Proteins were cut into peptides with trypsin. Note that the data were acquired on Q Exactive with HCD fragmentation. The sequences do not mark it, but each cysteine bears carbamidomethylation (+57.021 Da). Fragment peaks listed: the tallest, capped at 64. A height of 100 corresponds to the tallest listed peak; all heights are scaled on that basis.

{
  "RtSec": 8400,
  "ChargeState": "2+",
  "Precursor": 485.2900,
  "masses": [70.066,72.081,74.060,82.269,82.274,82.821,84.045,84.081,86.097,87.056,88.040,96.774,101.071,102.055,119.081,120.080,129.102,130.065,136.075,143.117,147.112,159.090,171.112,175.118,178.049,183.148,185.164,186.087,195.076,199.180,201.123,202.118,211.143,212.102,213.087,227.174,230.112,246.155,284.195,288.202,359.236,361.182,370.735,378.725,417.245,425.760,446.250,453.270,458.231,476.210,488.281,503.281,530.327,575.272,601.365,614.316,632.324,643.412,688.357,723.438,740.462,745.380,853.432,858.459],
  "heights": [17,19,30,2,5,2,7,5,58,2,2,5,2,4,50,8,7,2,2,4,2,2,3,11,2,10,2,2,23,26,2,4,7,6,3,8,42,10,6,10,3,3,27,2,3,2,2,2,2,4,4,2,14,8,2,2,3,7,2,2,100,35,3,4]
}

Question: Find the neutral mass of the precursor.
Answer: 968.565 Da; that is (m/z − 1.00728) times 2.

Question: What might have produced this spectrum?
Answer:
1. TQPLLELR 0.99

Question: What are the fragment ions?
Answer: 175.12 [y1]; 288.20 [y2]; 417.25 [y3]; 530.33 [y4]; 643.41 [y5]; 740.46 [y6]; 370.74 [y6^2+]; 230.11 [b2]; 723.44 [y6-NH3]; 425.76 [y7-H2O^2+]; 212.10 [b2-H2O]; 213.09 [b2-NH3]; 74.06 [a1]; 202.12 [a2]; 183.15 [internal-PL-CO]; 211.14 [internal-PL]; 453.27 [internal-PLLE]; 70.07 [P immonium]; 84.05 [E-H2O immonium]; 86.10 [L/I immonium]; 101.07 [Q immonium]; 102.06 [E immonium]
Probable co-eluting peptide: LLGLVDDAR [z=2] - 227.17 [b2]; 246.16 [y2]; 284.20 [b3]; 361.18 [y3]; 476.21 [y4]; 575.27 [y5]; 688.36 [y6]; 745.38 [y7]; 858.46 [y8]